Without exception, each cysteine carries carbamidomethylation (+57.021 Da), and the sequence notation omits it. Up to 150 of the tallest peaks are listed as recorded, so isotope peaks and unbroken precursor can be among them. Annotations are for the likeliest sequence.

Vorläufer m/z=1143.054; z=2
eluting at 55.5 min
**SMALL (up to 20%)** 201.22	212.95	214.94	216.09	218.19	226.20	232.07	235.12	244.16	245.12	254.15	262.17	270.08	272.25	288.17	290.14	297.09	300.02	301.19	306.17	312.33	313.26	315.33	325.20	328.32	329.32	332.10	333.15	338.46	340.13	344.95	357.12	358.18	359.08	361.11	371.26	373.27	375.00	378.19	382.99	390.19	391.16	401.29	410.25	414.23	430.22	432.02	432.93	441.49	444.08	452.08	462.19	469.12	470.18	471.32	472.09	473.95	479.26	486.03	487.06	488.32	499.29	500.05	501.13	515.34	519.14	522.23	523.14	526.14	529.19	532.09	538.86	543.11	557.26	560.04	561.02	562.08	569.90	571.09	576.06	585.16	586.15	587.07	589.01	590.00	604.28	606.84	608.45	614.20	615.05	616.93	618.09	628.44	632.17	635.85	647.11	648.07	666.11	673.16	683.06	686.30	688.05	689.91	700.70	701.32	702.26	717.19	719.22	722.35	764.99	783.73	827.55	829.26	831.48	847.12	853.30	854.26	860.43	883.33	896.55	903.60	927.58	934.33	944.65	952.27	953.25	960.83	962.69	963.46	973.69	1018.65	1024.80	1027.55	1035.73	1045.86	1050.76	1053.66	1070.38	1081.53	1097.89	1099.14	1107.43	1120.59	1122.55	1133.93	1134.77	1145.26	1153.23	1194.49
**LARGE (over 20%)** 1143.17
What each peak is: 218.19 [y2 +AK] | 332.10 [y3 +N] | 479.26 [y4 +F] | 722.35 [y6 +NE] | 853.30 [y7 +M] | 1081.53 [y9 +EV] | 1194.49 [y10 +L] | 232.07 [b2 +AC] | 361.11 [b3 +E] | 432.02 [b4 +A] | 519.14 [b5 +S] | 632.17 [b6 +L] | 719.22 [b7 +S] | 462.19 [y4-17] | 501.13 [b5-18] | 614.20 [b6-18] | 701.32 [b7-18] | 829.26 [b8-18] | 604.28 [a6] | 1133.93 [precursor-18^2+] | 432.93 [b4 M+1] | 702.26 [b7-18 M+1] | 854.26 [y7 M+1]
Candidate peptides:
#1 ACEASLSKPFLEVMNEFNAK (firm, 99%)
Monoisotopic mass: 2284.0868 Da; Matched intensity: 20%; Bonds covered: 13 of 19; Protein match: Peptidyl-tRNA hydrolase (pth, P37470); Residues: 168-187; Precursor neutral mass: 2284.093 Da; Residues whose order the peaks leave open: A1-C2, K8-F10, E12-V13, N15-E16, A19-K20

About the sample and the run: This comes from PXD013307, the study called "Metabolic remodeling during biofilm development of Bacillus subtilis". The sample was taken from Bacillus subtilis subsp. subtilis NCIB 3610 = ATCC 6051 = DSM 10. The sample: strain: NCIB 3610; material: pellicle biofilm cells; time: 28 h. The protease used was trypsin. How were the ions fragmented? By HCD. Fragment masses are of low resolution, good to about 0.5 m/z.